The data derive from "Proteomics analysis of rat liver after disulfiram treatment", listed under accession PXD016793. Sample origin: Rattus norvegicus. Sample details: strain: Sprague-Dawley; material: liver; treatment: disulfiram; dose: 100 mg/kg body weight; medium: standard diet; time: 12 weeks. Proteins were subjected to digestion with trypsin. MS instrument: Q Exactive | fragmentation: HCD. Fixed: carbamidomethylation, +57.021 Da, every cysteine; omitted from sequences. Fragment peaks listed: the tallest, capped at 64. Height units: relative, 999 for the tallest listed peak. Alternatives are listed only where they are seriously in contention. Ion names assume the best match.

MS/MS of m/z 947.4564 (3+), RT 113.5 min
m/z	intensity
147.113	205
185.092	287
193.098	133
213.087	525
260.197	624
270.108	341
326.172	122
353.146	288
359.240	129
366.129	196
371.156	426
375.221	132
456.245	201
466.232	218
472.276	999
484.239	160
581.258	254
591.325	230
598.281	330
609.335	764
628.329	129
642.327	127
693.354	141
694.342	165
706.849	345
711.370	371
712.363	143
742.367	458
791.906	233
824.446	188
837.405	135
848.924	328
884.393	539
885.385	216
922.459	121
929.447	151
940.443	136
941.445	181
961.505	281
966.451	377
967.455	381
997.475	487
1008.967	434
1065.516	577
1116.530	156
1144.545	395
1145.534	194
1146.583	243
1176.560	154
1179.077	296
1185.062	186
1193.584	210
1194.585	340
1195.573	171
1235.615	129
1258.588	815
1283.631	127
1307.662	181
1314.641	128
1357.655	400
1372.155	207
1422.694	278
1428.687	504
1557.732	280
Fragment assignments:
mz,ion
147.113,y1 +K
260.197,y2 +I
375.221,y3 +D
472.276,y4 +P
609.335,y5 +H
884.393,y7 +CD
997.475,y8 +I
1144.545,y9 +F
1258.588,y10 +N
1357.655,y11 +V
1428.687,y12 +A
1557.732,y13 +E
940.443,y16^2 +GQH
1008.967,y17^2 +H
1065.516,y18^2 +I
1179.077,y20^2 +NI
1235.615,y21^2 +L
1314.641,y23^2 +GT
1372.155,y24^2 +D
213.087,b2 +PD
270.108,b3 +G
371.156,b4 +T
484.239,b5 +L
598.281,b6 +N
711.370,b7 +I
824.446,b8 +I
961.505,b9 +H
1146.583,b11 +GQ
642.327,b12^2 +H
706.849,b13^2 +E
742.367,b14^2 +A
791.906,b15^2 +V
848.924,b16^2 +N
922.459,b17^2 +F
1116.530,b20^2 +ICD
1185.062,b21^2 +H
591.325,y5-H2O
353.146,b4-H2O
466.232,b5-H2O
581.258,b6-NH3
693.354,b7-H2O
694.342,b7-NH3
185.092,a2
456.245,a5
326.172,internal PDI
Candidates, best first:
#1 PDGTLNIIHGQHEAVNFICDHPDIK (90%)
Backbone bonds with an ion: 22 of 24
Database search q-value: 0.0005
Source protein: Methylmalonate-semialdehyde/malonate-semialdehyde dehydrogenase [acylating], mitochondrial (Aldh6a1, Q02253)
Protein positions: 231-255
Species: Rattus norvegicus
Order not fixed by the main ion series: G10-Q11, C19-D20